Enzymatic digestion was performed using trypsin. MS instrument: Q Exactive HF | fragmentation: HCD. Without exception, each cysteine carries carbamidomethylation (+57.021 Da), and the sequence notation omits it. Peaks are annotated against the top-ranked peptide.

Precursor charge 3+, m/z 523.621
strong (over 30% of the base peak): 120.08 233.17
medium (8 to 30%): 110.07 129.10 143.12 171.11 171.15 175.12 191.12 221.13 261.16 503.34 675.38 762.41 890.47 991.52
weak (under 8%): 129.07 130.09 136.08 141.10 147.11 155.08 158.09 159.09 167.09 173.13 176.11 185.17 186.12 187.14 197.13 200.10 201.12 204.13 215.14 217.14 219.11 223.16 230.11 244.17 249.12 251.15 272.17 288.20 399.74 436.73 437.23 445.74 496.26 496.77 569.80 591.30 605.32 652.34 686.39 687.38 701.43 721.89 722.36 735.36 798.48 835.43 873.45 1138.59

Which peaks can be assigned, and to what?
175.12	y1 +R
503.34	y4 +TVK
675.38	y6 +GD
762.41	y7 +S
890.47	y8 +Q
445.74	y8 2+
991.52	y9 +T
496.26	y9 2+
1138.59	y10 +F
569.80	y10 2+
605.32	y11 2+ +A
261.16	b2 +FL
158.09	y1-NH3
873.45	y8-NH3
436.73	y8-H2O 2+
437.23	y8-NH3 2+
233.17	a2
143.12	internal-VA-CO
171.11	internal-VA
173.13	internal-TV-CO
191.12	internal-AF-CO
201.12	internal-TV
219.11	internal-AF
221.13	internal-FT-CO
230.11	internal-TQ
249.12	internal-FT
120.08	F immonium

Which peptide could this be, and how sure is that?
FLVAFTQSGDTVKR
Conf.: 0.99

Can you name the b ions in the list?
b2.

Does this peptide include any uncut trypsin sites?
1 missed: after K13.